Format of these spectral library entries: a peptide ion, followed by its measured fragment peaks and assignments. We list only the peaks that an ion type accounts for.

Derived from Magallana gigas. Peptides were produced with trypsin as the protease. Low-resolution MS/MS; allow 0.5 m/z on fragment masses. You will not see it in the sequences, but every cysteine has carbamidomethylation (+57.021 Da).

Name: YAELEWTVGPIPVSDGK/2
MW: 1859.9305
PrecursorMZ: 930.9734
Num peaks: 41
406.2 109 y4
477.2 29 b4
588.3 46 b5-H2O
602.3 441 y6
603.3 79 y6+i
606.3 59 b5
792.3 97 b6
793.4 49 b6+i
812.5 304 y8
813.5 122 y8+i
851.5 35 y9-H2O
869.5 999 y9
870.4 304 y9+i
875.4 66 b7-H2O
876.5 25 b7-H2O+i
893.4 110 b7
894.4 52 b7+i
968.5 225 y10
969.5 60 y10+i
974.4 314 b8-H2O
975.5 102 b8-H2O+i
992.4 220 b8
993.4 97 b8+i
1031.4 82 b9-H2O
1032.5 43 b9-H2O+i
1049.5 83 b9
1050.5 43 b9+i
1069.6 259 y11
1070.6 107 y11+i
1241.6 124 b11-H2O
1242.6 51 b11-H2O+i
1255.6 186 y12
1256.6 99 y12+i
1259.6 120 b11
1260.6 75 b11+i
1384.6 61 y13
1385.7 34 y13+i
1437.8 37 b13-H2O
1438.7 26 b13-H2O+i
1455.7 99 b13
1456.7 50 b13+i
Confidence in the match: 0.99

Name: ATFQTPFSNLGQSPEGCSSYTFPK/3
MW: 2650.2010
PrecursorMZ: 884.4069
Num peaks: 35
391.3 74 y3
531.3 130 b5-H2O
549.3 232 b5
637.0 602 y11²⁺
680.5 697 y12²⁺
690.4 119 b13²⁺
742.4 75 y6
744.3 124 y13²⁺
773.1 270 y14²⁺
775.3 87 b7-H2O
793.5 80 b7
794.5 104 b15-H2O²⁺
803.5 132 b15²⁺
829.4 222 y7
832.4 107 b16²⁺
929.9 89 y17²⁺
989.4 128 y8
990.5 67 y8+i
1046.4 198 y9
1047.5 116 y9+i
1052.2 999 y19²⁺
1090.6 68 b10-NH3
1102.6 261 y20²⁺
1107.5 170 b10
1108.6 136 b10+i
1131.2 224 b21²⁺
1166.6 92 y21²⁺
1195.8 478 b22-H2O²⁺
1204.7 292 b22²⁺
1272.5 259 y11
1273.6 176 y11+i
1292.7 185 b12
1293.6 93 b12+i
1379.7 137 b13
1380.6 105 b13+i
Confidence in the match: 0.99

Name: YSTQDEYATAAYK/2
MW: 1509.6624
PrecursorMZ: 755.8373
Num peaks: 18
310.3 61 y2
452.2 98 y4
480.3 60 b4
553.3 110 y5
595.2 65 b5
621.9 811 y11-H2O²⁺
624.3 168 y6
625.4 91 y6+i
630.9 339 y11²⁺
707.4 70 b6-NH3
747.0 999 prec-H2O²⁺
787.3 199 y7
788.3 106 y7+i
916.4 99 y8
1031.4 301 y9
1032.4 147 y9+i
1159.5 88 y10
1260.5 82 y11
Confidence in the match: 0.99